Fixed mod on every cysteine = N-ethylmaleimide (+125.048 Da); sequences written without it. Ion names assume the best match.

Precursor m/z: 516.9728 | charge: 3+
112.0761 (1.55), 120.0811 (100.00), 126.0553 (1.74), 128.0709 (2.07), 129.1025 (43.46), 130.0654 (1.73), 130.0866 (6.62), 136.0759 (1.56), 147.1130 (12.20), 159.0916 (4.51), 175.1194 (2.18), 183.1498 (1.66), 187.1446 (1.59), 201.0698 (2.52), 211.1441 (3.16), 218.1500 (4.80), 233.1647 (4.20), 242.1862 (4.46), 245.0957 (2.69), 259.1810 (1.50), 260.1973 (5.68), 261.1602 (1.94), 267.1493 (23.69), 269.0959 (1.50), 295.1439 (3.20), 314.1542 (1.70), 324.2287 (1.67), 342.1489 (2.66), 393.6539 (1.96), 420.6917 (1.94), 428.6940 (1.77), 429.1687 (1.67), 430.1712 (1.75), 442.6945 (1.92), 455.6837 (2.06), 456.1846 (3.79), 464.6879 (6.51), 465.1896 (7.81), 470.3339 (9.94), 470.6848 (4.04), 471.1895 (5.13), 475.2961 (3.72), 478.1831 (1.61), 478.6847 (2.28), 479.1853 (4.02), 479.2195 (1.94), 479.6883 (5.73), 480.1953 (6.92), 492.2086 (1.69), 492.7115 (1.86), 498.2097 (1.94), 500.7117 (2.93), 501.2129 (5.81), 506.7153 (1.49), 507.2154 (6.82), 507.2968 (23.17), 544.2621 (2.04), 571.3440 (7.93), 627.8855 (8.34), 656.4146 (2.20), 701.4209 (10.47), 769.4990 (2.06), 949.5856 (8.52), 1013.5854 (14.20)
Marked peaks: 147.1130 y1, 260.1973 y2, 187.1446 y3²⁺, 470.3339 y4, 656.4146 y5, 769.4990 y6, 1013.5854 y8, 507.2968 y8²⁺, 571.3440 y9²⁺, 627.8855 y10²⁺, 701.4209 y11²⁺, 295.1439 b2, 129.1025 y1-H2O, 130.0866 y1-NH3, 242.1862 y2-H2O, 949.5856 y8-CH4SO, 475.2961 y8-CH4SO²⁺, 267.1493 a2, 183.1498 int. PL-CO, 211.1441 int. PL, 233.1647 int. FL-CO, 245.0957 int. PM[Oxidation], 261.1602 int. FL, 324.2287 int. PLL, 544.2621 int. PM[Oxidation]IW, 120.0811 immonium F, 159.0916 immonium W
Leading candidate: FFLKPM[Oxidation]IWPLLK
How sure: near certain, 99%
Close rivals: n/a
Modifications: oxidation on M6 | Error: +1.8 ppm | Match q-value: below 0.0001

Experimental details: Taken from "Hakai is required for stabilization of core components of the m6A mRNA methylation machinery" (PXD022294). The sample originates from Drosophila melanogaster. Recorded for this sample: strain: S2R+; material: cells; genotype: control knockdown (lacZ dsRNA). Proteins were digested with trypsin. For these measurements the instrument was Q Exactive Plus and fragmentation was done by HCD.